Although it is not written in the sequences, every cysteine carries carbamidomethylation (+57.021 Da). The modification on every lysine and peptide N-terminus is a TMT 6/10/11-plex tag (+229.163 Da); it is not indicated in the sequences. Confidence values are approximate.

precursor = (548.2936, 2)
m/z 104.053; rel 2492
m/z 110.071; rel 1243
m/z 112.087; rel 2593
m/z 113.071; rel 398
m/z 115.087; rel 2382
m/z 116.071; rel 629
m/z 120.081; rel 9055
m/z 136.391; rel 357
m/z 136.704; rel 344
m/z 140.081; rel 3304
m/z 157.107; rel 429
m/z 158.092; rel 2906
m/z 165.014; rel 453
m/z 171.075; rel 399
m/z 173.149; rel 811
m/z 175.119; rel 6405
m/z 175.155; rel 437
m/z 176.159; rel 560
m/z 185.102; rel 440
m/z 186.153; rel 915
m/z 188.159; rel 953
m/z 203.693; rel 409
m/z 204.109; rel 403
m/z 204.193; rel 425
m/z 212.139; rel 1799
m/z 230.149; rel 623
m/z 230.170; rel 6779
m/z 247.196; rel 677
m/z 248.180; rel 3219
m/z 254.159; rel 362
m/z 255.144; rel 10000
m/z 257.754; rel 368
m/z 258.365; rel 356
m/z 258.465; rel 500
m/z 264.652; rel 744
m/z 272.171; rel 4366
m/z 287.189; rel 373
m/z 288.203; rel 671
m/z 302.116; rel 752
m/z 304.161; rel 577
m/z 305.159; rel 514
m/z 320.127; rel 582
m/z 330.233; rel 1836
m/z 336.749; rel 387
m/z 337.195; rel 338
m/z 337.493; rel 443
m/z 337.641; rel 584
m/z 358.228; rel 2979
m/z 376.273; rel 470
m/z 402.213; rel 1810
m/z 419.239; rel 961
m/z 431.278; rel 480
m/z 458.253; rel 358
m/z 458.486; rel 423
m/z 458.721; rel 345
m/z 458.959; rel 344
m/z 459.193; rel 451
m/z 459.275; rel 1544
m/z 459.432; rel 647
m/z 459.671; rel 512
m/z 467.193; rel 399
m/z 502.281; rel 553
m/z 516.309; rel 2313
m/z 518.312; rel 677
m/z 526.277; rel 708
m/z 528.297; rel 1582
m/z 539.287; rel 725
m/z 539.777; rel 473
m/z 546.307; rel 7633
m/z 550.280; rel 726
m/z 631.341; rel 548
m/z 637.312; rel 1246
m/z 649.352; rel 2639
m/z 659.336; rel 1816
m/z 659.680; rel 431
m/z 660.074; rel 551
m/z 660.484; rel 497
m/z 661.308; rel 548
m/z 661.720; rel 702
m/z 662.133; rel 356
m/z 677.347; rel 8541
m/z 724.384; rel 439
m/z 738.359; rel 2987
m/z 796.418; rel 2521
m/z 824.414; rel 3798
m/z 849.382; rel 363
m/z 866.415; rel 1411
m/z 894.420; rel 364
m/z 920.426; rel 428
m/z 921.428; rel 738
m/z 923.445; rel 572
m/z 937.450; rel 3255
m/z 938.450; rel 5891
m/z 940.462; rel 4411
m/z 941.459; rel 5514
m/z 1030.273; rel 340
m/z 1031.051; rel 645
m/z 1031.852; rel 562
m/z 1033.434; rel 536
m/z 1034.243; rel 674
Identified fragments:
175.119  y1
272.171  y2
419.239  y3
550.280  y4
637.312  y5
738.359  y6
358.228  b1
459.275  b2
546.307  b3
677.347  b4
824.414  b5
157.107  y1-H2O
158.092  y1-NH3
254.159  y2-H2O
255.144  y2-NH3
402.213  y3-NH3
528.297  b3-H2O
659.336  b4-H2O
330.233  a1
431.278  a2
518.312  a3
649.352  a4
796.418  a5
539.287  parent-H2O(2+)
539.777  parent-NH3(2+)
302.116  internal-TSM-H2O
320.127  internal-TSM
467.193  internal-TSMF
104.053  imm(M)
112.087  imm(R-NH3)
120.081  imm(F)
230.170  whole tag
ID: QTSMFPR
P(correct): 0.99
Competing matches: none found
Modified residues: only the fixed ones; Elemental formula: C45[13C]4H79N12[15N]O13S; Calculated mass: 1094.5746 Da; Share of listed intensity explained: 59%; Bonds covered: 6 of 6; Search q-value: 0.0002; Source protein: Aspartate--tRNA ligase, cytoplasmic (Dars1, Q922B2); Protein positions: 488-494; Taxon: Mus musculus; Precursor neutral mass: 1094.573 Da; Order not shown by the fragments: none

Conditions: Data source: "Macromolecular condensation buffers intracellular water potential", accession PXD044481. In terms of species, the sample is from Mus musculus. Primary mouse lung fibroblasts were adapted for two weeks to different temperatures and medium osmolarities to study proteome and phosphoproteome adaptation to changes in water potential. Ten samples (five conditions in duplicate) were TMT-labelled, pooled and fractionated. Sample conditions: material: primary lung fibroblasts; tmt channels: control, hypoosmotic, hyperosmotic, low temperature, high temperature (duplicates) mixed in one run. The enzyme used for digestion was trypsin. Which instrument and fragmentation? Q Exactive and HCD.